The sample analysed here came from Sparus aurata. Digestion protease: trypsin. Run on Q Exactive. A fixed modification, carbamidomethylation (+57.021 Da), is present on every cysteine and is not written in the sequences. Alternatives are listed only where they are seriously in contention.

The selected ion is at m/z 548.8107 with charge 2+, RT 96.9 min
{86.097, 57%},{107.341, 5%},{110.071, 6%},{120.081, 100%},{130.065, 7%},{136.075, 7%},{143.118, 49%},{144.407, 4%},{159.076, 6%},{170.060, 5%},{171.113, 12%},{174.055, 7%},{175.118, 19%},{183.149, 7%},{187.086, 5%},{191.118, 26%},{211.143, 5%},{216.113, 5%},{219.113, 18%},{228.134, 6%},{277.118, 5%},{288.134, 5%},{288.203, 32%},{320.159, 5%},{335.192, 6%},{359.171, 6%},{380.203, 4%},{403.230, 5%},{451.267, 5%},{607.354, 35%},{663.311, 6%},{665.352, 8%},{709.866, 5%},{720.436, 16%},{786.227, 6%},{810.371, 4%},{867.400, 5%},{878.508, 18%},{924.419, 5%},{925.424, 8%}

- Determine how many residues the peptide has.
  It has 10 residues.

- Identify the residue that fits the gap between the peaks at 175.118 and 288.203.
  The separation is 113.085, consistent with leucine or isoleucine (L/I) at residue mass 113.084.

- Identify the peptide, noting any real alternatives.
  {"FASALGVYLR": "99%"}

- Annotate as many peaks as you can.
  - y1, 175.118
- y2, 288.203
- y3, 451.267
- y5, 607.354
- y6, 720.436
- y8, 878.508
- b2, 219.113
- b3-H2O, 288.134
- b4-H2O, 359.171
- a2, 191.118
- int LG-CO, 143.118
- int AS, 159.076
- int LG, 171.113
- int GVY, 320.159
- imm(L/I), 86.097
- imm(F), 120.081
- imm(Y), 136.075

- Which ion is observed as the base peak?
  What appears at m/z 120.081 is imm(F), namely the immonium ion of phenylalanine.

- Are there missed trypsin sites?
  Missed sites: 0.

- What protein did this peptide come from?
  6-phosphofructo-2-kinase/fructose-2,6-bisphosphatase-like (LOC115584966, A0A671YZI7), residues 285 to 294; the same sequence is also encoded elsewhere (other genes: 2).

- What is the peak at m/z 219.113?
  Peak at m/z 219.113, assigned b2: the first 2 residues (FA), charge 1+.